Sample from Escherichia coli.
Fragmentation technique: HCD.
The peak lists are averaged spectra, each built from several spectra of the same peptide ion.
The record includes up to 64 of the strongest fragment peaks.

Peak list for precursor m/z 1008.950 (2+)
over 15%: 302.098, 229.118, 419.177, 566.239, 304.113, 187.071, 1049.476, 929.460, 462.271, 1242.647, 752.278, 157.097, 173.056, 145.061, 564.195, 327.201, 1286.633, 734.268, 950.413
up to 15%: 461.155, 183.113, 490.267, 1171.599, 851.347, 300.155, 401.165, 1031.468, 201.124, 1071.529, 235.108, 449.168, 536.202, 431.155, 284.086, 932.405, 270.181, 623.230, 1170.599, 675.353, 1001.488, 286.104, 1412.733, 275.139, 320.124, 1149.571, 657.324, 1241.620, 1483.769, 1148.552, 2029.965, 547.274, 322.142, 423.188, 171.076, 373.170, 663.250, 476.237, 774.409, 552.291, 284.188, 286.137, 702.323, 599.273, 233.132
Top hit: GVLGYTEDDVVSTDFN[+0.9840]GEV (prob. 0.99)
Calculated monoisotopic mass: 2015.8848 Da | Backbone bonds with an ion: 9 of 18 | Source protein: Glyceraldehyde-3-phosphate dehydrogenase A (gapA, P0A9B2) | Residues: 270-288 | Taxon: Escherichia coli
What each peak is: 157.097 is b2, 229.118 is y2-H2O, 270.181 is b3, 284.086 is internal N[+0.9840]GE-H2O, 286.104 is internal STD-H2O, 286.137 is y3-H2O, 302.098 is internal N[+0.9840]GE, 304.113 is internal STD, 320.124 is internal FN[+0.9840]G, 322.142 is internal GYT, 327.201 is b4, 401.165 is y4-H2O, 419.177 is y4, 449.168 is internal FN[+0.9840]GE, 461.155 is internal TEDD, 462.271 is a5, 490.267 is b5, 566.239 is y5, 851.347 is y8-H2O, 932.405 is b9-H2O, 950.413 is b9, 1031.468 is b10-H2O, 1049.476 is b10, 1148.552 is b11, 1149.571 is b11 M+1